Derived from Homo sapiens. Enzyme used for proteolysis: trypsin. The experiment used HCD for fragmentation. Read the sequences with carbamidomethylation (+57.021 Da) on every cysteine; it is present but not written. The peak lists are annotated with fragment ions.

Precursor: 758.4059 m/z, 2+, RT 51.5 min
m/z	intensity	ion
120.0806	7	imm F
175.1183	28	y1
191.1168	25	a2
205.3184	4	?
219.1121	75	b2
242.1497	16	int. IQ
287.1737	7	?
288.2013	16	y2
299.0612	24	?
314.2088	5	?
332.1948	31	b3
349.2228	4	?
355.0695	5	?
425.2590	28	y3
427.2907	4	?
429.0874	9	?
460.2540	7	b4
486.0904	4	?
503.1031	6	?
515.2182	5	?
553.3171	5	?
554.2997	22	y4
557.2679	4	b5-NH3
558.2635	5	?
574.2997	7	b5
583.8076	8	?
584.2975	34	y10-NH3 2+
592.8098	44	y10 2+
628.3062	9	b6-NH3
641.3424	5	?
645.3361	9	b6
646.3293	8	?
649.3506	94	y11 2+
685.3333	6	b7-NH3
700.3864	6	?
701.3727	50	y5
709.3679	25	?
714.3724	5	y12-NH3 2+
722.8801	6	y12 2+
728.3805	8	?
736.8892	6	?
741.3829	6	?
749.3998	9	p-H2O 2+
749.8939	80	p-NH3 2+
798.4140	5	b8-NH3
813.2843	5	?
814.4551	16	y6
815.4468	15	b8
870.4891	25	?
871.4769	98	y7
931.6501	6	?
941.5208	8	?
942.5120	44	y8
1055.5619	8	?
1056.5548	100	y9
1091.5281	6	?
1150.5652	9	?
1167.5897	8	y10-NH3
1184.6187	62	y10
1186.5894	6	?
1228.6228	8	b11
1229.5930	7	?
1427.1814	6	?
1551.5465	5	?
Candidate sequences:
- AFIQNAGLFQ(deam)HLR | 0.99
Modified residues: deamidation on Q10
Chemical formula: C70H106N20O18
Theoretical neutral mass: 1514.7994 Da
Precursor error: -1.4 ppm
Matched intensity: 79%
Cleavages seen: 12 of 12
Protein: Zinc finger and SCAN domain-containing protein 31 (ZSCAN31, Q96LW9)
Location: 359-371
Species: Homo sapiens
Neutral mass: 1514.797 Da
Residues whose order the peaks leave open: none